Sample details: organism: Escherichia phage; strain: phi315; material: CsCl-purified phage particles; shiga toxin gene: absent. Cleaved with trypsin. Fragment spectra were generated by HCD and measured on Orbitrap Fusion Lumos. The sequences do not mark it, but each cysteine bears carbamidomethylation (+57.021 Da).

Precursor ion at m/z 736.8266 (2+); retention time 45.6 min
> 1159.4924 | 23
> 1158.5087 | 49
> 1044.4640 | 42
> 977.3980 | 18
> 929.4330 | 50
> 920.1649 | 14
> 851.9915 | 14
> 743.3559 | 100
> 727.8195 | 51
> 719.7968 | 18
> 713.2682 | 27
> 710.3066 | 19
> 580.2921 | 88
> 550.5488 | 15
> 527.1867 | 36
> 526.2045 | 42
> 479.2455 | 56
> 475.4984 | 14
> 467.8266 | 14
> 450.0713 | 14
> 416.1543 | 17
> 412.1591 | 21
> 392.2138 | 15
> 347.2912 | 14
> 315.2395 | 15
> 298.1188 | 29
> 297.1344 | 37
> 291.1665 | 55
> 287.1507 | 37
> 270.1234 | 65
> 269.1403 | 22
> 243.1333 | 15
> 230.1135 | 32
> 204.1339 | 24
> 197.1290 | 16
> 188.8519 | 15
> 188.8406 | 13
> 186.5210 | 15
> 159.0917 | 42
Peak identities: 204.1339 is y2 +GK | 291.1665 is y3 +S | 392.2138 is y4 +T | 479.2455 is y5 +S | 580.2921 is y6 +T | 743.3559 is y7 +Y | 929.4330 is y8 +W | 1044.4640 is y9 +D | 1158.5087 is y10 +N | 297.1344 is b2-H2O | 298.1188 is b2-NH3 | 412.1591 is b3-NH3 | 526.2045 is b4-H2O | 527.1867 is b4-NH3 | 713.2682 is b5-NH3 | 287.1507 is a2 | 727.8195 is precursor-H2O++ | 416.1543 is internal WND | 159.0917 is immonium W
Putative peptide: QWNDWYTSTSGK
P(correct): 99%
Chemical formula: C66H89N17O22
Calculated mass: 1471.6368 Da
Explained intensity: 68%
Bonds covered: 9 of 11
Neutral mass: 1471.639 Da
Order taken from the database: Q1-W2, G11-K12